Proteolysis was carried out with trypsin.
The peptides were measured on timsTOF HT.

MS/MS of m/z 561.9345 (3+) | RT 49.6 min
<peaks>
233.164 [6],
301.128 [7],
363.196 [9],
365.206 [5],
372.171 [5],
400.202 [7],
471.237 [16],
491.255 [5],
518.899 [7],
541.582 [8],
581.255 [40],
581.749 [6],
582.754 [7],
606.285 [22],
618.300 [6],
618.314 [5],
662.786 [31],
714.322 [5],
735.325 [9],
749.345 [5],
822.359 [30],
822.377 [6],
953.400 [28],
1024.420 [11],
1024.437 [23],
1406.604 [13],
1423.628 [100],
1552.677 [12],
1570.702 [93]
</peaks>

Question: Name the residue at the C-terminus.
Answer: That is arginine (R).

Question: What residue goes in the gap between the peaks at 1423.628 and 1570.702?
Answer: The residue mass of phenylalanine (F) is 147.068, which matches the gap of 147.074.

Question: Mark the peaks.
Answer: a2 (233.16), internal-YH (301.13), y3 (363.20), internal-VYHA (471.24), y4 (491.26), y10²⁺ (581.26), y5 (606.29), y11²⁺ (662.79), y6 (735.33), y7 (822.36), y8 (953.40), y9 (1024.44), y12-NH3 (1406.60), y12 (1423.63), y13-H2O (1552.68), y13 (1570.70)

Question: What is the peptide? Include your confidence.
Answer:
#1 LFVYHAMSEDQTSR (99%)

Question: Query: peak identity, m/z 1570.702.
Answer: Peak m/z 1570.702 -> y13: the last 13 residues (FVYHAMSEDQTSR), charge 1+.

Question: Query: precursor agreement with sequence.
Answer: By calculation the m/z is 561.9314, which means an error of +5.6 ppm.